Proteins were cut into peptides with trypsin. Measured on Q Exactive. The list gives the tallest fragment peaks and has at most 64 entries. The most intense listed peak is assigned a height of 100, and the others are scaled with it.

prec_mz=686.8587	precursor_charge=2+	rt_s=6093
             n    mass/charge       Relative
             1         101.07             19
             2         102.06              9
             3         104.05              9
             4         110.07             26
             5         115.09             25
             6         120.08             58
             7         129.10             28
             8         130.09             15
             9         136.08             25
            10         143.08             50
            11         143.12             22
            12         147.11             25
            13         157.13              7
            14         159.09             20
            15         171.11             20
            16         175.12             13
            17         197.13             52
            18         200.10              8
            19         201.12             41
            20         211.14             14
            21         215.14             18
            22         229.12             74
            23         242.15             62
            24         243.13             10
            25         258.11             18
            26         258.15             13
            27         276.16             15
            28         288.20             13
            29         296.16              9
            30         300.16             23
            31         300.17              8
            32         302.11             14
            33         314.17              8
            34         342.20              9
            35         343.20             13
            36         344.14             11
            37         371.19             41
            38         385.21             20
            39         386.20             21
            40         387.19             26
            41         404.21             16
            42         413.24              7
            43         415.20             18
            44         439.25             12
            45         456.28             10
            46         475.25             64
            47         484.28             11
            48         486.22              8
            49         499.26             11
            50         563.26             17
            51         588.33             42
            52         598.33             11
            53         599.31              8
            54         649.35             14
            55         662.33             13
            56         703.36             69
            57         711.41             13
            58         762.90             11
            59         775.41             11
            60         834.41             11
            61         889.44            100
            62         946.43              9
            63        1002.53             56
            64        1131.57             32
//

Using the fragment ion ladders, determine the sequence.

Given a precursor m/z of 686.8587 and a charge of 2+, the neutral mass equals 1371.703 Da.

Start at 19.018 (water plus a proton) and follow the y series from the C-terminus:
y1 147.11: +128.09 = K
y2 276.16: +129.05 = E
y3 404.21: +128.05 = Q
y4 475.25: +71.04 = A
y5 588.33: +113.08 = L/I
y6 703.36: +115.03 = D
y7 889.44: +186.08 = W
y8 1002.53: +113.09 = L/I
y9 1131.57: +129.04 = E
Going from the last y ion to the whole peptide (MH+): 241.14 = possibly L/I + Q (order not shown)

Stepping through the b ions from the N-terminus, beginning from a proton (1.007):
b2 143.08: +142.07 = maybe A + A
b3 242.15: +99.07 = V
b4 371.19: +129.04 = E
b5 484.28: +113.09 = L/I

That gives (142.07 Da)VELWDLAQEK; these steps do not settle the rest. Read L as L or I.

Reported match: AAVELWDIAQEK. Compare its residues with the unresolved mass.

AA weighs 142.074, for the gap of 142.07.
Peptide mass: 1371.703 Da (calculated).

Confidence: 99%
Marked peaks:
y7	889.44
int VE	229.12
y6	703.36
y4	475.25
b3	242.15
y8	1002.53
b2	143.08
y5	588.33
int VE-CO	201.12
b4	371.19
y9	1131.57
y1-H2O	129.10
y3-NH3	387.19
a2	115.09
y1	147.11
int AVE	300.16
int AV-CO	143.12
y3-H2O	386.20
int AV	171.11
Imm-W	159.09
Imm-Q	101.07
int EL-CO	215.14
int LWD	415.20
int QE	258.11
y3	404.21
y1-NH3	130.09
y2	276.16
int WD	302.11
a4	343.20
y2-H2O	258.15
b5	484.28
int EL	243.13
a5	456.28
int VEL	342.20
Imm-E	102.06
int LW	300.17
int AQ	200.10
int AVEL	413.24